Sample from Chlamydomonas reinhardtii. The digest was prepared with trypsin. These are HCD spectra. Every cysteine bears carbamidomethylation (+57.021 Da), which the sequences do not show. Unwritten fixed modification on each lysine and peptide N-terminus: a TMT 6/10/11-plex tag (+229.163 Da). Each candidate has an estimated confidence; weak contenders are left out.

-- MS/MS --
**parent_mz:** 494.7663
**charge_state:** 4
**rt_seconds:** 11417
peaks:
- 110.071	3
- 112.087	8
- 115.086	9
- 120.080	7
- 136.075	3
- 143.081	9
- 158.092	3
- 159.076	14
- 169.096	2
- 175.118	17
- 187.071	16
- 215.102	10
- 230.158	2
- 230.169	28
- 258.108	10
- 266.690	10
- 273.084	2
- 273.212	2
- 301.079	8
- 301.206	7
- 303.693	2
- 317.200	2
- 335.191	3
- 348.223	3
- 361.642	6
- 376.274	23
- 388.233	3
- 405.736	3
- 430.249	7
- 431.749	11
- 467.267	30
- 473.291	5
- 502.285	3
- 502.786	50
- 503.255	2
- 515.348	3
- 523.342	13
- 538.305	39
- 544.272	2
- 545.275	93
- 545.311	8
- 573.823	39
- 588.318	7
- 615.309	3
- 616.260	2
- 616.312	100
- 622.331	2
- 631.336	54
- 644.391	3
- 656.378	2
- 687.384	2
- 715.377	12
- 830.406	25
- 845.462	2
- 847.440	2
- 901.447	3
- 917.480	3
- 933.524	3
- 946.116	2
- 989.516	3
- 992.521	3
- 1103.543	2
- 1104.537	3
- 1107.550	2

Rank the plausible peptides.
AEDAVDAAAASNEKR
Est. probability: 99%

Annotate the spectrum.
112.087 R-NH3 immonium, 115.086 internal AA-CO, 143.081 internal AA, 158.092 y1-NH3, 159.076 internal AS, 175.118 y1, 187.071 internal DA, 215.102 internal VD, 230.169 tag ion, 258.108 internal DAA, 266.690 y2 2+, 273.212 a1, 301.206 b1, 388.233 y4 2+, 430.249 b2, 431.749 y5 2+, 467.267 y6 2+, 502.786 y7 2+, 515.348 y2-NH3, 538.305 y8 2+, 545.275 b3, 573.823 y9 2+, 588.318 a4, 616.312 b4, 622.331 y10-H2O 2+, 631.336 y10 2+, 644.391 y3-NH3, 687.384 a5, 715.377 b5, 830.406 b6, 845.462 y5-NH3, 901.447 b7, 933.524 y6